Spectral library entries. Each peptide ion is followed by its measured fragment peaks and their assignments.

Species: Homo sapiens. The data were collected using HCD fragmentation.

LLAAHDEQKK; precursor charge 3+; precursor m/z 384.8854
110.072 [52] <immonium H>
115.087 [9]
129.103 [100] <y1-H2O>
130.087 [37] <y1-NH3>
147.114 [43] <y1>
157.134 [14] <int(LA-CO)>
175.120 [21]
185.130 [17] <int(LA)>
199.182 [95] <a2>
209.104 [18] <int(AH)>
227.177 [13] <b2>
239.151 [12]
240.135 [19]
245.078 [9] <int(DE)>
253.094 [33] <int(HD)>
262.131 [15]
275.209 [10] <y2>
280.141 [24] <int(AAH)>
324.131 [12] <int(AHD)>
364.126 [11] <int(HDE-H2O)>
382.137 [10] <int(HDE)>
392.703 [70] <y6^2>
395.169 [20] <int(AAHD)>
403.267 [9] <y3>
428.222 [32] <y7^2>
463.741 [43] <y8^2>
510.198 [18] <int(HDEQ)>
514.303 [11] <y4-H2O>
520.283 [18] <y9^2>
524.214 [17]
532.310 [22] <y4>
581.237 [8]
638.294 [23]
647.339 [49] <y5>
652.271 [15]
656.304 [9]
765.356 [9]
784.398 [24] <y6>
798.375 [9]
855.436 [12] <y7>
ID confidence: high, 99%

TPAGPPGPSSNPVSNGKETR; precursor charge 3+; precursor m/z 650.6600
171.113 [19] <a2>
199.108 [22] <b2>
226.118 [8] <int(PAG)>
239.114 [58]
246.144 [7]
252.134 [8] <b3-H2O>
270.145 [18] <b3>
276.166 [29] <y2>
327.165 [8] <b4>
338.182 [100]
439.231 [7]
451.268 [49]
473.223 [7]
494.270 [32] <y9^2>
530.755 [9]
538.298 [24]
541.941 [47]
550.341 [34]
551.279 [16] <y10^2>
552.223 [17]
552.314 [19]
578.292 [20] <b7>
590.322 [14] <y5>
616.977 [17] <y19^3>
623.397 [14]
632.351 [17]
633.383 [34]
637.296 [7]
644.659 [7] <parent-H2O^3>
686.845 [20] <y13^2>
704.367 [18] <y6>
763.883 [33] <y15^2>
791.401 [100] <y7>
812.406 [66] <y16^2>
840.918 [25] <y17^2>
876.441 [9] <y18^2>
890.462 [8] <y8>
945.437 [8] <b11-H2O>
963.452 [48] <b11>
987.523 [32] <y9>
ID confidence: high, 99%

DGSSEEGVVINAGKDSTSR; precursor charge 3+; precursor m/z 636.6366
102.056 [18] <immonium E>
123.080 [17]
129.102 [64]
130.086 [21]
145.061 [15] <a2>
147.112 [15]
169.085 [20]
170.291 [13]
173.055 [51] <b2>
175.119 [15] <y1>
178.054 [15]
199.070 [16] <int(SE-H2O)>
210.025 [18]
217.083 [17] <int(SE)>
228.134 [15] <int(IN)>
242.077 [24] <b3-H2O>
260.086 [16] <b3>
291.043 [15]
385.205 [15] <int(EGVV)>
401.176 [13]
450.232 [21] <y4>
468.728 [16]
524.774 [65] <y10^2>
565.257 [16] <y5>
574.306 [50] <y11^2>
652.348 [62] <y13^2>
693.351 [15] <y6>
707.860 [16] <y14-H2O^2>
716.870 [17] <y14^2>
750.367 [24] <y7>
754.334 [21]
781.385 [14] <y15^2>
821.406 [50] <y8>
824.899 [16] <y16^2>
935.449 [100] <y9>
939.797 [13]
1048.533 [61] <y10>
1147.601 [25] <y11>
1427.354 [15]
1526.088 [15]
ID confidence: high, 99%

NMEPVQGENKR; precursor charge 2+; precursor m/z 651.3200
153.066 [3]
169.133 [7] <int(PV-CO)>
170.092 [17]
175.119 [7] <y1>
197.128 [4] <int(PV)>
218.096 [23] <a2>
229.064 [11] <b2-NH3>
246.090 [33] <b2>
261.091 [2] <int(ME)>
316.096 [5]
325.186 [5] <int(PVQ)>
340.094 [2]
341.080 [2]
357.123 [3] <b3-H2O>
357.679 [3] <y6-NH3^2>
358.106 [7] <b3-NH3>
366.191 [2] <y6^2>
375.133 [24] <b3>
415.726 [2] <y7^2>
417.256 [5] <y3>
455.743 [2] <y8-NH3^2>
464.254 [29] <y8^2>
511.256 [2]
519.770 [14] <y9-H2O^2>
528.776 [3] <y9^2>
546.300 [2] <y4>
599.286 [4]
603.320 [18] <y5>
642.801 [4] <parent-NH3^2>
713.367 [2] <y6-H2O>
714.358 [4] <y6-NH3>
731.378 [17] <y6>
753.389 [3]
830.446 [6] <y7>
831.461 [3]
909.488 [2] <y8-H2O>
910.471 [7] <y8-NH3>
927.500 [100] <y8>
1038.545 [3]
1056.542 [16] <y9>
ID confidence: high, 99%